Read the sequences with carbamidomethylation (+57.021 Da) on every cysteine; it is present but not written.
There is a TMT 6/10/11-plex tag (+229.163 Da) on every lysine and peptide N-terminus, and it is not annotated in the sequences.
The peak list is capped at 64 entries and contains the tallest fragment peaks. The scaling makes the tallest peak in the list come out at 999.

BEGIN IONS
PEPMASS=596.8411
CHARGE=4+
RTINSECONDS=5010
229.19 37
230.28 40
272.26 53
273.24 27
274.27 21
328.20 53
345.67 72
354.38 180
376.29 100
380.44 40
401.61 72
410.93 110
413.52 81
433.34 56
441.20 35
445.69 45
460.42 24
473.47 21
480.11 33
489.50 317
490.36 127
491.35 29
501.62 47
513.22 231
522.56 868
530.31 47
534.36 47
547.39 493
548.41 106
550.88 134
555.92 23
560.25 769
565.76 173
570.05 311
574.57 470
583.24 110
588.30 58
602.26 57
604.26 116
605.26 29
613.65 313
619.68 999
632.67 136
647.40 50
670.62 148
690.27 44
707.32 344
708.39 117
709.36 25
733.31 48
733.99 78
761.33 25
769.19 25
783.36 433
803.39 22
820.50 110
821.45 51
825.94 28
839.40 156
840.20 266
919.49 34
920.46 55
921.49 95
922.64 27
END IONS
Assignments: 376.29: y1 +K | 547.39: y3 +GN | 707.32: y4 +C | 354.38: y4 2+ | 820.50: y5 +L | 410.93: y5 2+ | 574.57: y8 2+ +PMV | 570.05: b6 2+ | 619.68: b7 2+ +V | 413.52: b7 3+ | 489.50: b9 3+ +PM | 783.36: b10 2+ +V | 522.56: b10 3+ | 839.40: b11 2+ +L | 560.25: b11 3+ | 613.65: b12 3+ +C | 632.67: b13 3+ +G | 670.62: b14 3+ +N | 530.31: y3-NH3 | 548.41: y3 M+1 | 708.39: y4 M+1 | 821.45: y5 M+1
Peptide: VKDAEHVPMVLCGNK
Confidence: near certain, 99%
Elemental formula: C96[13C]12H181N24[15N]3O28S2
Calculated mass: 2383.3324 Da
Bonds covered: 8 of 14
Taxon: Paratrimastix pyriformis
Observed mass: 2383.335 Da
Stretches of unproven order: V1-H6, P8-M9

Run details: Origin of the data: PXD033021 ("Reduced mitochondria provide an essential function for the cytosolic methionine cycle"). This sample is of Paratrimastix pyriformis origin. The study maps the subcellular proteome of the free-living anaerobic flagellate Paratrimastix pyriformis, which has reduced mitochondria, using LOPIT. Differential centrifugation fractions were TMT-labelled, pooled into one multiplex and split into high-pH reversed-phase fractions, to assign proteins to organelles including those of one-carbon folate metabolism. Recorded for this sample: material: cells; tmt channels: differential centrifugation subcellular fractions (LOPIT). Peptides were generated by digestion with trypsin. The measurements used Orbitrap Fusion as the mass spectrometer and CID for fragmentation. Fragments were measured at unit resolution, so match them within 0.5 m/z.